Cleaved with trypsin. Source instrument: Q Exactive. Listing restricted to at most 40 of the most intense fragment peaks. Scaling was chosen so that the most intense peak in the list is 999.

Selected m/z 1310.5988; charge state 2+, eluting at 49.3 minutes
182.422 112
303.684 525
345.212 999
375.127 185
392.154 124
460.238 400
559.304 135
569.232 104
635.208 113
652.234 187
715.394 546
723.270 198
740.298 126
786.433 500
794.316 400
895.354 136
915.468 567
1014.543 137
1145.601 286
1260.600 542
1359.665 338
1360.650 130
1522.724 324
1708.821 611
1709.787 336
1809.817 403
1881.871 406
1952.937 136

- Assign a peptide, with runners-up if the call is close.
  GNYGYNAATGEYVDMVEAGVVDPTK
Posterior probability: 0.99

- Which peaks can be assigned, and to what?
  m/z 345.212: y3
m/z 375.127: b4-NH3
m/z 392.154: b4
m/z 460.238: y4
m/z 559.304: y5
m/z 652.234: b6-NH3
m/z 715.394: y7
m/z 723.270: b7-NH3
m/z 740.298: b7
m/z 786.433: y8
m/z 794.316: b8-NH3
m/z 895.354: b9-NH3
m/z 915.468: y9
m/z 1014.543: y10
m/z 1145.601: y11
m/z 1260.600: y12
m/z 1359.665: y13
m/z 1522.724: y14
m/z 1708.821: y16
m/z 1809.817: y17

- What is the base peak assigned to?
  Identity of m/z 345.212: y3 - the last 3 residues (PTK), charge 1+.

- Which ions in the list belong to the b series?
  b4 and b7.

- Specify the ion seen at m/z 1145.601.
  At m/z 1145.601 the ion is y11, which denotes the last 11 residues (MVEAGVVDPTK), charge 1+.